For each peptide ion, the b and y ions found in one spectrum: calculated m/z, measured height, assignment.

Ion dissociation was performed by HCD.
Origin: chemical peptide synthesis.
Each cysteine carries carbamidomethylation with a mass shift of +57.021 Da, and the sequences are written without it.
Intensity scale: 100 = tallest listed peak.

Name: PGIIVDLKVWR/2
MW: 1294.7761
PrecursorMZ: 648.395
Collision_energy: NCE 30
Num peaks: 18
155.081 52 b(2)
175.119 21 y(1)
268.166 91 b(3)
361.198 12 y(2)
381.250 42 b(4)
460.267 15 y(3)
480.318 12 b(5)
514.816 21 y(8)^2
571.358 18 y(9)^2
588.362 21 y(4)
595.345 15 b(6)
599.869 30 y(10)^2
701.446 39 y(5)
816.473 70 y(6)
915.541 100 y(7)
1028.625 67 y(8)
1141.709 3 y(9)
1198.731 18 y(10)

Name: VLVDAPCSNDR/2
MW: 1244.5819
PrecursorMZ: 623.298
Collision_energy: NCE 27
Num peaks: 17
175.119 5 y(1)
213.160 82 b(2)
312.228 8 b(3)
374.656 24 y(6)^2
404.189 1 y(3)
410.174 12 y(7)^2
427.255 8 b(4)
491.221 4 y(4)
498.292 7 b(5)
517.222 10 y(9)^2
573.764 3 y(10)^2
651.252 5 y(5)
748.304 100 y(6)
819.341 36 y(7)
934.368 67 y(8)
1033.437 55 y(9)
1146.521 3 y(10)

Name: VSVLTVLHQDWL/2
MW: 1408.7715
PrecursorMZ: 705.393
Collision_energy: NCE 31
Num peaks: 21
132.102 21 y(1)
187.108 74 b(2)
286.176 50 b(3)
318.181 33 y(2)
399.260 16 b(4)
500.308 12 b(5)
546.806 5 b(10)^2
561.267 12 y(4)
599.376 5 b(6)
639.846 5 b(11)^2
698.326 69 y(5)
811.410 45 y(6)
849.519 10 b(8)
910.478 33 y(7)
977.578 9 b(9)
1011.526 100 y(8)
1092.605 79 b(10)
1124.610 64 y(9)
1223.678 21 y(10)
1278.684 10 b(11)
1310.710 22 y(11)

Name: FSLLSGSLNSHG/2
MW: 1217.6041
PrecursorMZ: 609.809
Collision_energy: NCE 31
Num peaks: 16
213.098 13 y(2)
235.108 26 b(2)
300.130 10 y(3)
348.192 21 b(3)
414.173 10 y(4)
436.217 3 y(9)^2
461.276 4 b(4)
492.759 1 y(10)^2
527.257 8 y(5)
548.308 2 b(5)
614.289 9 y(6)
671.311 38 y(7)
758.343 100 y(8)
871.427 41 y(9)
984.511 12 y(10)
1071.543 6 y(11)

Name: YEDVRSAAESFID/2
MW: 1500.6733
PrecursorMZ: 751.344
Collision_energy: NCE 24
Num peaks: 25
134.045 2 y(1)
247.129 67 y(2)
293.113 12 b(2)
394.197 8 y(3)
408.140 7 b(3)
446.712 2 b(8)^2
481.229 7 y(4)
507.209 1 b(4)
511.233 9 b(9)^2
554.749 40 b(10)^2
605.291 20 y(11)^2
610.272 8 y(5)
628.283 40 b(11)^2
663.310 6 b(5)
681.309 3 y(6)
684.825 27 b(12)^2
750.342 3 b(6)
821.379 9 b(7)
892.416 13 b(8)
995.479 3 y(9)
1021.458 25 b(9)
1094.548 2 y(10)
1108.491 33 b(10)
1209.575 6 y(11)
1255.559 100 b(11)

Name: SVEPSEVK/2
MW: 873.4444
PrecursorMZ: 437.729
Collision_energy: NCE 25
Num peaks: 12
147.113 6 y(1)
187.108 87 b(2)
246.181 14 y(2)
280.158 4 y(5)^2
316.150 17 b(3)
344.679 3 y(6)^2
375.224 3 y(3)
394.213 2 y(7)^2
413.203 7 b(4)
462.256 7 y(4)
559.309 100 y(5)
688.351 87 y(6)

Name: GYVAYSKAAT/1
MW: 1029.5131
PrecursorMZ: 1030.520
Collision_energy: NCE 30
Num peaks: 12
221.092 32 b(2)
320.160 96 b(3)
390.235 38 y(4)
391.198 100 b(4)
477.267 40 y(5)
554.261 26 b(5)
640.330 18 y(6)
641.293 18 b(6)
711.367 11 y(7)
769.388 13 b(7)
840.425 98 b(8)
911.462 47 b(9)

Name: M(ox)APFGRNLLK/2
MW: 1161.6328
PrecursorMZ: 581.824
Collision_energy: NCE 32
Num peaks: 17
147.113 25 y(1)
219.080 30 b(2)
260.197 11 y(2)
316.133 2 b(3)
373.281 1 y(3)
395.687 5 b(7)^2
452.229 8 b(8)^2
472.787 100 y(8)^2
487.324 1 y(4)
508.306 8 y(9)^2
700.446 9 y(6)
790.366 5 b(7)
847.515 12 y(7)
903.451 16 b(8)
944.568 87 y(8)
1015.605 6 y(9)
1016.535 17 b(9)

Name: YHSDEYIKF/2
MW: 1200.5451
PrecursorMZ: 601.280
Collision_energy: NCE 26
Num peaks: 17
166.086 8 y(1)
294.181 55 y(2)
301.130 82 b(2)
388.162 5 b(3)
407.265 5 y(3)
503.188 6 b(4)
518.740 7 b(8)^2
519.748 55 y(8)^2
570.329 4 y(4)
632.231 12 b(5)
699.371 7 y(5)
795.294 45 b(6)
814.398 5 y(6)
901.430 82 y(7)
908.378 100 b(7)
1036.473 6 b(8)
1038.489 3 y(8)

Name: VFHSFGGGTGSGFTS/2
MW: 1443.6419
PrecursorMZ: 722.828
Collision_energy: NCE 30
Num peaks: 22
106.050 9 y(1)
207.098 100 y(2)
247.144 11 b(2)
354.166 9 y(3)
384.203 35 b(3)
411.187 3 y(4)
471.235 18 b(4)
474.222 5 b(10)^2
517.738 10 b(11)^2
546.249 13 b(12)^2
555.241 3 y(6)
618.303 13 b(5)
675.325 11 b(6)
732.346 12 b(7)
789.368 14 b(8)
827.353 4 y(10)
890.416 16 b(9)
947.437 12 b(10)
974.421 6 y(11)
1034.469 28 b(11)
1091.490 62 b(12)
1238.559 35 b(13)

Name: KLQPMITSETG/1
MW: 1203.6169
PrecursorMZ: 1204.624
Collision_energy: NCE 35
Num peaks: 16
177.087 7 y(2)
242.186 16 b(2)
306.130 5 y(3)
370.245 100 b(3)
393.162 4 y(4)
467.298 5 b(4)
494.209 11 y(5)
598.338 46 b(5)
607.293 9 y(6)
711.422 88 b(6)
812.470 40 b(7)
835.387 90 y(8)
899.502 12 b(8)
963.445 8 y(9)
1028.544 24 b(9)
1129.592 9 b(10)

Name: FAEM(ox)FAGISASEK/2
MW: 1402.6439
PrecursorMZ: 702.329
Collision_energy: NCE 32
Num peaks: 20
147.113 12 y(1)
219.113 55 b(2)
276.155 9 y(2)
348.155 29 b(3)
363.187 29 y(3)
434.225 20 y(4)
495.191 18 b(4)
521.257 67 y(5)
528.755 5 y(10)^2
593.276 1 y(11)^2
634.341 15 y(6)
642.259 3 b(5)
691.362 100 y(7)
713.296 2 b(6)
762.399 87 y(8)
770.318 2 b(7)
909.468 83 y(9)
1056.503 23 y(10)
1185.546 11 y(11)
1256.583 5 y(12)

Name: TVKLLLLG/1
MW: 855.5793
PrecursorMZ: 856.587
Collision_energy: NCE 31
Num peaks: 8
201.123 4 b(2)
302.207 5 y(3)
329.218 18 b(3)
442.302 100 b(4)
555.386 90 b(5)
656.471 15 y(6)
668.471 89 b(6)
781.555 53 b(7)

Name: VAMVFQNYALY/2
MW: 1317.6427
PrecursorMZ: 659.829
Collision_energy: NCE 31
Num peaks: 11
171.113 18 b(2)
182.081 100 y(1)
295.165 44 y(2)
302.153 24 b(3)
401.222 14 b(4)
548.290 6 b(5)
676.349 6 b(6)
790.392 22 b(7)
953.455 12 b(8)
1024.492 13 b(9)
1137.576 2 b(10)